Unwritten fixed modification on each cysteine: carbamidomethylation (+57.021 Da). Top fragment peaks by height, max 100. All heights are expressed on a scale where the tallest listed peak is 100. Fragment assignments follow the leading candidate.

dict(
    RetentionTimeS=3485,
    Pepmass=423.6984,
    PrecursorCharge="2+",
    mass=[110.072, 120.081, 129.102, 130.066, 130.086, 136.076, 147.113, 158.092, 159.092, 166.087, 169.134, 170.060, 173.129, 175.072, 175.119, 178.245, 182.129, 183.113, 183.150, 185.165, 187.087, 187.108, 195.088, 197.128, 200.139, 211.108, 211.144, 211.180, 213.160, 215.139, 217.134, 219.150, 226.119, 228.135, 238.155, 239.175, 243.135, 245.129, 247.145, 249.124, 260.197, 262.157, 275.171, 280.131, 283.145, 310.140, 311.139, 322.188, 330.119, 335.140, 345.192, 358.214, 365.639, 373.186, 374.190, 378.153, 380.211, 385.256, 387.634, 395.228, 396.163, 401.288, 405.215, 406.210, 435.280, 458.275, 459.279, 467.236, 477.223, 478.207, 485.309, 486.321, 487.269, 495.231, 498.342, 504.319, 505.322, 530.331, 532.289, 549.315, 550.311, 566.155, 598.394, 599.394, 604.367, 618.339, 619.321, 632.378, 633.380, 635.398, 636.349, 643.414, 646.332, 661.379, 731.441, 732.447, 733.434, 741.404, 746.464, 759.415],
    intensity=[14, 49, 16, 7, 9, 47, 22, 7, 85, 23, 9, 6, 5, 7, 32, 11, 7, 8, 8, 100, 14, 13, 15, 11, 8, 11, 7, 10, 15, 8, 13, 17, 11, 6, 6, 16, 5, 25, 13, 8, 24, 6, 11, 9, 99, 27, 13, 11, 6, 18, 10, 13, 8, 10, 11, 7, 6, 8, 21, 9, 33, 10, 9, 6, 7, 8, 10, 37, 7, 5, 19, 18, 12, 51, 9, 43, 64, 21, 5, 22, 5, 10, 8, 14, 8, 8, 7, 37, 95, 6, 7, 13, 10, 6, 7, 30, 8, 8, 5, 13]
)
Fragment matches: 166.09 = y(1) +F | 195.09 = b(2) +HG | 396.16 = b(4) +SN | 495.23 = b(5) +V | 378.15 = b(4)-18 | 477.22 = b(5)-18 | 478.21 = b(5)-17 | 467.24 = a(5) | 110.07 = imm H | 120.08 = imm F | 159.09 = imm W
Rank 1: HGSNVWF (uncertain)

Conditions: The biological material was derived from Moorella thermoacetica ATCC 39073. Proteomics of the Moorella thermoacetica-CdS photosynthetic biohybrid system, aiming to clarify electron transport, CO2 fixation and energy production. Sample conditions: strain: ATCC 39073. Enzyme: trypsin. Spectra were acquired by HCD fragmentation; the instrument was Orbitrap Fusion Lumos.